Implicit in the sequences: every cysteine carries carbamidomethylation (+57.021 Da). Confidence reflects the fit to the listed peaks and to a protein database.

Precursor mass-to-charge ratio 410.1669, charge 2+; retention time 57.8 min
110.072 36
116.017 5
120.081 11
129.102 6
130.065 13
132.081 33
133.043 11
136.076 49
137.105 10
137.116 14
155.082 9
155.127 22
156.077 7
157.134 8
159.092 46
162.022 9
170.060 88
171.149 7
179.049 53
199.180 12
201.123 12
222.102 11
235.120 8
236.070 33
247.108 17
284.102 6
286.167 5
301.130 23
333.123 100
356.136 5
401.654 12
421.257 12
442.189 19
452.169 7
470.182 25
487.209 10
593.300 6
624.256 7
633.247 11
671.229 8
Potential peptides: {"WYHPGC": 0.99}
PTMs: only the fixed ones | Molecular formula: C38H46N10O9S | Calculated mass: 818.3170 Da | Precursor mass error: +2.7 ppm | Cleavages seen: 5 of 5 | Source protein: Poly [ADP-ribose] polymerase 1 (PARP1, P09874) | Position in protein: 157-162 | Organism: Homo sapiens
Fragment ions: {"Imm-H": 110.072, "Imm-C(cam)": 133.043, "Imm-Y": 136.076, "int(PG)": 155.082, "Imm-W": 159.092, "y1": 179.049, "int(HP)": 235.120, "y2": 236.070, "int(YH)": 301.130, "y3": 333.123, "precursor-17^2": 401.654, "y4-18": 452.169, "y4": 470.182, "b3": 487.209, "y5": 633.247}

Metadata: Sample source (organism): Homo sapiens. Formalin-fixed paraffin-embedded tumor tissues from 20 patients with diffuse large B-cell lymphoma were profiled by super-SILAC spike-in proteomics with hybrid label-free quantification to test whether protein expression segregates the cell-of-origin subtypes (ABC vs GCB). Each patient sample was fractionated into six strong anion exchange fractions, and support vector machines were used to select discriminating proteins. Conditions of this sample: material: formalin-fixed paraffin-embedded tumor tissue; clinical group: diffuse large B-cell lymphoma; mixed: patient tumor and super-SILAC cell line standard; extract: tryptic peptides, strong anion exchange fractionation. The technique used to fragment the peptides was HCD.